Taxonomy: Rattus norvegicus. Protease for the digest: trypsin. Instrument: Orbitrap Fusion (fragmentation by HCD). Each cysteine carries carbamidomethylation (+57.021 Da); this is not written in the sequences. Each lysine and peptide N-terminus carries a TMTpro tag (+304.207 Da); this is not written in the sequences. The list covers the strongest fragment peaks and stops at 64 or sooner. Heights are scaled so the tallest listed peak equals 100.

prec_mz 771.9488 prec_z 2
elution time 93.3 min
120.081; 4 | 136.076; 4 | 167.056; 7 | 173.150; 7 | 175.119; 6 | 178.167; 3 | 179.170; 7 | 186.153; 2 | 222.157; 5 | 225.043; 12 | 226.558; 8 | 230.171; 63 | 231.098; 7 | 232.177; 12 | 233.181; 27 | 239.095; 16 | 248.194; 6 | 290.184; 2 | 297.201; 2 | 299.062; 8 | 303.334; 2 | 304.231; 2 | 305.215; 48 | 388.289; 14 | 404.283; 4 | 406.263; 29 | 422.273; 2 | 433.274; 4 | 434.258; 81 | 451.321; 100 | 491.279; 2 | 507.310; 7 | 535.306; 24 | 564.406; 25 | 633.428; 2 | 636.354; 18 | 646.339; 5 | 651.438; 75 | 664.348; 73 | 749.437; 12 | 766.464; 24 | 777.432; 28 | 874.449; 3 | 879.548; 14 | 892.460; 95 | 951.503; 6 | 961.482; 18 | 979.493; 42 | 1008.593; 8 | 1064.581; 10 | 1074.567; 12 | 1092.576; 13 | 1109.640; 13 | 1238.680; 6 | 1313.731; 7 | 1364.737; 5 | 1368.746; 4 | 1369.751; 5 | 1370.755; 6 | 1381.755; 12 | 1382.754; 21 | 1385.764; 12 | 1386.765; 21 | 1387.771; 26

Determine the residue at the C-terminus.
Lysine, symbol K.

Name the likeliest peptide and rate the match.
ETELDSLK, 0.99

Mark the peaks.
231.098 internal TE
305.215 intact tag
406.263 a1
434.258 b1
451.321 y1
507.310 a2
535.306 b2
564.406 y2
633.428 y3-H2O
636.354 a3
646.339 b3-H2O
651.438 y3
664.348 b3
749.437 y4-NH3
766.464 y4
777.432 b4
874.449 b5-H2O
879.548 y5
892.460 b5
951.503 a6
961.482 b6-H2O
979.493 b6
1008.593 y6
1064.581 a7
1074.567 b7-H2O
1092.576 b7
1109.640 y7

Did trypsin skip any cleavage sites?
There are none.